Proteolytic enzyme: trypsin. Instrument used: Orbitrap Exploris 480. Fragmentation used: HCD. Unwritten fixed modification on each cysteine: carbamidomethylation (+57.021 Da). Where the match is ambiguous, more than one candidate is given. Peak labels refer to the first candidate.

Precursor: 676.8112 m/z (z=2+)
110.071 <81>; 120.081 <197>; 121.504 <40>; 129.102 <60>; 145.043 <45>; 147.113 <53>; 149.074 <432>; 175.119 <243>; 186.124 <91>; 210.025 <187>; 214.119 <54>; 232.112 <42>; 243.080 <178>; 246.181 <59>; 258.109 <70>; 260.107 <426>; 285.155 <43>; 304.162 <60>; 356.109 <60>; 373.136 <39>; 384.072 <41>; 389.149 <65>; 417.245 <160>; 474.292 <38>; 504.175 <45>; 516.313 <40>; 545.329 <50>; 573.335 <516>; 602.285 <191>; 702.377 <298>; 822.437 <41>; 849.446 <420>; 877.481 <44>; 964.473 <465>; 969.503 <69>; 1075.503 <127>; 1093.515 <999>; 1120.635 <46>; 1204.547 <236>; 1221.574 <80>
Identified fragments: y1 at 175.119; y2 at 304.162; y3 at 417.245; y4 at 516.313; y5 at 573.335; y6 at 702.377; y7 at 849.446; y8 at 964.473; y9 at 1093.515; y10 at 1221.574; b2 at 260.107; b3 at 389.149; b4 at 504.175; y9-18 at 1075.503; y10-17 at 1204.547; y10-18(2+) at 602.285; b2-17 at 243.080; a2 at 232.112; internal QE at 258.109; internal QED at 373.136; F immonium at 120.081
Putative IDs:
#1 MQEDFEGVLER, 0.99
PTMs: none
Formula: C57H89N15O21S
Calculated mass: 1351.6078 Da
Bonds covered: 10 of 10
Neutral mass: 1351.608 Da